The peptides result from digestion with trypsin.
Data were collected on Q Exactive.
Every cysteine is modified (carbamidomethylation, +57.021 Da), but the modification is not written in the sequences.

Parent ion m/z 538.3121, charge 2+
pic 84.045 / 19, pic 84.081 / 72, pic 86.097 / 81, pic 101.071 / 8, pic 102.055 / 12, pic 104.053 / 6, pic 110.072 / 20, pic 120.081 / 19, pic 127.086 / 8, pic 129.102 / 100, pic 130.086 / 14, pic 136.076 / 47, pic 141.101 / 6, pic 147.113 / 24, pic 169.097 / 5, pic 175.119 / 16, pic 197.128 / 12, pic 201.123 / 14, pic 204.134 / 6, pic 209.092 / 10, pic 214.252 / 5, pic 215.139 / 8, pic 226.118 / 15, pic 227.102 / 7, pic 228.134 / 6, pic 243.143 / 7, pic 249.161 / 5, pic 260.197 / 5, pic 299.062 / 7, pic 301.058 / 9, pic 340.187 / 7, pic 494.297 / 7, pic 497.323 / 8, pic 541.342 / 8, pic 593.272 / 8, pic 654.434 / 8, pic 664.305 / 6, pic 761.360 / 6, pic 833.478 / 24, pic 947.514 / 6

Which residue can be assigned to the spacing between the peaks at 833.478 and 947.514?
gap=114.036; residue=asparagine (N); residue mass=114.043

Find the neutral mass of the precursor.
The value is 1074.610 Da, the product of (m/z − 1.00728) and 2.

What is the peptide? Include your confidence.
KNPELSFLK 99%

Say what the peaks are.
{"imm. E-H2O": 84.05, "imm. K-NH3": 84.08, "imm. L/I": 86.10, "imm. E": 102.06, "imm. F": 120.08, "y1-H2O": 129.10, "y1-NH3": 130.09, "y1": 147.11, "b2-NH3": 226.12, "b2": 243.14, "y2": 260.20, "int. PEL": 340.19, "y4": 494.30, "y7": 833.48, "y8": 947.51}

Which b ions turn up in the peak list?
b2.